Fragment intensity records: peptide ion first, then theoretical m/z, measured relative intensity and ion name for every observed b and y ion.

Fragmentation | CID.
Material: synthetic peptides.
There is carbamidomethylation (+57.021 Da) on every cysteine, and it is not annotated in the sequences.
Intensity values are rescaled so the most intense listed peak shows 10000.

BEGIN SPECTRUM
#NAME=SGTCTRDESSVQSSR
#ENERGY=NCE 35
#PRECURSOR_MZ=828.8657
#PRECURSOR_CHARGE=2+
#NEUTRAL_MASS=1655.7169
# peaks
- 246.108;192 b3+
- 262.151;407 y2+
- 349.183;806 y3+
- 406.139;176 b4+
- 454.182;204 b8++
- 477.242;1620 y4+
- 497.698;150 b9++
- 497.725;150 y9++
- 507.187;61 b5+
- 541.214;132 b10++
- 575.776;204 y10++
- 576.310;1799 y5+
- 590.749;652 b11++
- 626.300;1351 y11++
- 654.778;380 b12++
- 663.288;2996 b6+
- 663.342;2996 y6+
- 698.294;218 b13++
- 706.315;1416 y12++
- 750.374;7603 y7+
- 756.839;1525 y13++
- 778.315;9800 b7+
- 785.350;576 y14++
- 879.417;10000 y8+
- 907.357;4644 b8+
- 994.389;6143 b9+
- 994.444;6143 y9+
- 1081.422;1250 b10+
- 1150.545;293 y10+
- 1180.490;3127 b11+
- 1251.592;17 y11+
- 1308.548;2510 b12+
- 1395.580;385 b13+
- 1482.613;1182 b14+
- 1512.671;38 y13+
END SPECTRUM

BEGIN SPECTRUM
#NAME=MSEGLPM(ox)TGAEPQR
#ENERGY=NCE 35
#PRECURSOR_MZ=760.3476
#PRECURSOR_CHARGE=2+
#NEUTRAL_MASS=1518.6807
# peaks
- 219.080;21 b2+
- 303.178;22 y2+
- 348.122;89 b3+
- 400.230;1899 y3+
- 405.144;128 b4+
- 453.211;9 y8++
- 501.737;1198 y9++
- 518.228;1404 b5+
- 529.273;740 y4+
- 558.279;152 y10++
- 586.790;156 y11++
- 600.310;164 y5+
- 615.281;44 b6+
- 651.311;638 y12++
- 657.331;479 y6+
- 694.827;223 y13++
- 863.364;173 b8+
- 905.415;116 y8+
- 920.385;108 b9+
- 991.422;403 b10+
- 1002.467;10000 y9+
- 1115.551;160 y10+
- 1120.465;1649 b11+
- 1172.573;495 y11+
- 1217.518;13 b12+
- 1301.615;27 y12+
- 1345.576;159 b13+
- 1388.647;18 y13+
END SPECTRUM

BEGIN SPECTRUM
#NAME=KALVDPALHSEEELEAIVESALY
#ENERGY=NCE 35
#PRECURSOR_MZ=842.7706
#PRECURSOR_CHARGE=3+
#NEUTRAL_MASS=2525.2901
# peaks
- 264.163;2 b5++
- 295.165;493 y2+
- 313.223;12 b3+
- 348.208;6 b7++
- 366.202;60 y3+
- 412.292;26 b4+
- 453.234;144 y4+
- 473.279;16 b9++
- 516.795;12 b10++
- 527.319;152 b5+
- 581.317;5 b11++
- 582.277;377 y5+
- 645.838;60 b12++
- 681.345;1290 y6+
- 710.359;245 b13++
- 766.901;581 b14++
- 794.429;312 y7+
- 808.493;72 b8+
- 831.423;630 b15++
- 859.910;40 y15++
- 865.467;113 y8+
- 866.941;1858 b16++
- 923.483;8916 b17++
- 945.552;10 b9+
- 973.017;3591 b18++
- 994.509;127 y9+
- 1000.497;219 y18++
- 1037.539;1737 b19++
- 1058.010;252 y19++
- 1081.055;720 b20++
- 1107.544;2668 y20++
- 1107.593;2668 y10+
- 1116.573;10000 b21++
- 1161.626;8 b11+
- 1164.086;46 y21++
- 1173.115;2349 b22++
- 1199.605;66 y22++
- 1236.636;13 y11+
- 1290.669;2 b12+
- 1365.678;3 y12+
- 1532.796;2 b14+
- 1661.838;2 b15+
- 1718.812;2 y15+
END SPECTRUM

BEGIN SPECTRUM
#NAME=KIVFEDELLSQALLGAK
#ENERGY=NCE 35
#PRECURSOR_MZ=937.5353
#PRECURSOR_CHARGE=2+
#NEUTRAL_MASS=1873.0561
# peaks
- 275.171;877 y3+
- 341.255;571 b3+
- 388.255;1549 y4+
- 394.237;50 y8++
- 450.779;9 y9++
- 488.323;693 b4+
- 501.340;1497 y5+
- 507.321;17 y10++
- 544.305;68 b9++
- 571.843;165 y11++
- 572.377;2145 y6+
- 617.366;1538 b5+
- 629.356;116 y12++
- 651.851;95 b11++
- 687.369;660 b12++
- 700.435;2205 y7+
- 732.393;3171 b6+
- 743.911;172 b13++
- 767.412;100 y14++
- 787.467;10000 y8+
- 800.453;365 b14++
- 816.946;421 y15++
- 828.964;425 b15++
- 861.435;1809 b7+
- 864.483;668 b16++
- 873.488;548 y16++
- 900.551;6548 y9+
- 974.519;3206 b8+
- 1013.635;3997 y10+
- 1087.603;5342 b9+
- 1142.678;4233 y11+
- 1174.635;1562 b10+
- 1257.705;4812 y12+
- 1302.694;1182 b11+
- 1373.731;1121 b12+
- 1386.747;3203 y13+
- 1486.815;1809 b13+
- 1533.816;4678 y14+
- 1599.899;2913 b14+
- 1632.884;3237 y15+
- 1656.921;341 b15+
- 1727.958;543 b16+
- 1745.968;585 y16+
END SPECTRUM

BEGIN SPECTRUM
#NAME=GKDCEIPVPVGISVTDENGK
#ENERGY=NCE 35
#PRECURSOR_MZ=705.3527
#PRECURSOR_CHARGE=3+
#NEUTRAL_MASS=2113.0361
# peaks
- 204.134;17 y2+
- 224.114;14 y4++
- 301.151;128 b3+
- 318.177;191 y3+
- 400.684;380 b7++
- 425.201;100 y8++
- 447.220;356 y4+
- 450.218;518 b8++
- 461.181;133 b4+
- 481.743;403 y9++
- 498.745;903 b9++
- 510.254;565 y10++
- 548.279;1044 b10++
- 559.788;68 y11++
- 562.247;2321 y5+
- 576.790;1201 b11++
- 590.224;337 b5+
- 608.314;10000 y12++
- 633.332;4219 b12++
- 663.294;5269 y6+
- 676.848;3579 b13++
- 726.382;2419 b14++
- 762.363;2773 y7+
- 776.906;3274 b15++
- 800.361;78 b7+
- 827.438;381 y16++
- 834.419;943 b16++
- 849.395;3787 y8+
- 898.940;428 b17++
- 899.429;5010 b8+
- 955.962;1192 b18++
- 962.479;721 y9+
- 964.967;1941 y18++
- 984.473;493 b19++
- 996.482;47 b9+
- 1019.500;1208 y10+
- 1095.550;703 b10+
- 1118.569;153 y11+
- 1152.572;267 b11+
- 1215.622;852 y12+
- 1265.656;156 b12+
- 1314.690;20 y13+
- 1352.688;26 b13+
END SPECTRUM

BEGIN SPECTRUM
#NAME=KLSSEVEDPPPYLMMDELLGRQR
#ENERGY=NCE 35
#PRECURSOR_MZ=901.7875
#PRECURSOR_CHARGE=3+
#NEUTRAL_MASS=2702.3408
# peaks
- 273.150;23 b5++
- 303.178;164 y2+
- 315.196;48 y5++
- 329.218;96 b3+
- 371.738;181 y6++
- 387.206;72 b7++
- 416.250;112 b4+
- 436.259;489 y7++
- 459.279;121 y3+
- 493.245;120 b9++
- 493.773;120 y8++
- 516.300;134 y4+
- 545.293;347 b5+
- 559.293;108 y9++
- 590.298;169 b11++
- 629.384;287 y5+
- 644.361;468 b6+
- 681.355;276 y11++
- 728.372;221 b13++
- 742.468;397 y6+
- 762.887;229 y12++
- 773.404;673 b7+
- 811.413;2148 y13++
- 859.412;1674 b15++
- 859.939;1674 y14++
- 871.511;2053 y7+
- 888.431;4121 b8+
- 908.466;10000 y15++
- 916.926;316 b16++
- 965.979;787 y16++
- 981.447;354 b17++
- 985.484;134 b9+
- 986.538;357 y8+
- 1030.501;1044 y17++
- 1037.989;186 b18++
- 1080.035;1041 y18++
- 1082.536;173 b10+
- 1094.531;235 b19++
- 1117.578;199 y9+
- 1144.556;455 y19++
- 1179.589;111 b11+
- 1188.072;433 y20++
- 1201.093;169 b21++
- 1231.588;1208 y21++
- 1248.619;204 y10+
- 1288.130;824 y22++
- 1342.652;34 b12+
- 1361.703;48 y11+
- 1455.737;31 b13+
- 1586.777;46 b14+
- 1621.819;62 y13+
- 1717.818;5 b15+
- 1718.872;20 y14+
- 1832.844;59 b16+
END SPECTRUM